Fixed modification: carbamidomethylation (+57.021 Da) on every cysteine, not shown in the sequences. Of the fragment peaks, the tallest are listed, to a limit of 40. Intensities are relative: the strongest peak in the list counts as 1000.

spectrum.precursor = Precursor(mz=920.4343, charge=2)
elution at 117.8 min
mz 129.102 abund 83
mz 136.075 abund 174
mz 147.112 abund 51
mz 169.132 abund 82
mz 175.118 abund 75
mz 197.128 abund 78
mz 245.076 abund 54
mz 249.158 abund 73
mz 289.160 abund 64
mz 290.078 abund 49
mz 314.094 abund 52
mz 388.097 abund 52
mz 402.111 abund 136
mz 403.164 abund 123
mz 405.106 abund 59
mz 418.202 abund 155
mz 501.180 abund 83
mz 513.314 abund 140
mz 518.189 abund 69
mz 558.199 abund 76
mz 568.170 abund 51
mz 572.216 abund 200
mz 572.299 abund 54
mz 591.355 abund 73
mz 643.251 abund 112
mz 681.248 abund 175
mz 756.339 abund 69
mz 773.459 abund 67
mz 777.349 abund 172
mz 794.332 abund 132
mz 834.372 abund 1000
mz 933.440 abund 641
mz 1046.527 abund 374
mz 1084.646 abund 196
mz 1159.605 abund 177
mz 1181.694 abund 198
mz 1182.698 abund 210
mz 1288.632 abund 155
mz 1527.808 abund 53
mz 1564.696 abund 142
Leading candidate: IYDCELIVGPFDENR (99%)
Mods: only the fixed ones | Molecular formula: C81H122N20O27S | Calculated monoisotopic mass: 1838.8509 Da | Explained intensity: 63% | From protein: CUB domain-containing protein (MEDL_35329, A0A8S3SPM3) | Residues the ladder does not order: I1-C4, P10-D12
Fragment ions: 834.372 (y7) | 933.440 (y8) | 1046.527 (y9) | 1159.605 (y10) | 681.248 (b5) | 136.075 (imm. Y) | 777.349 (y6) | 418.202 (y3) | 1288.632 (y11) | 794.332 (b6) | 403.164 (internal CEL) | 175.118 (y1) | 249.158 (a2) | 518.189 (internal DCEL) | 289.160 (y2) | 405.106 (internal DCE) | 245.076 (internal DE) | 568.170 (internal YDCE) | 290.078 (internal CE)

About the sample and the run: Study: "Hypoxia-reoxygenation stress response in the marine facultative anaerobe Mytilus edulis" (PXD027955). The sample analysed here came from Mytilus edulis. Sample conditions: material: digestive gland mitochondria; extract: phosphoprotein enrichment; treatment: hypoxia-reoxygenation (10 min anoxia, 15 min reoxygenation). Digested with trypsin. Instrument used: Q Exactive.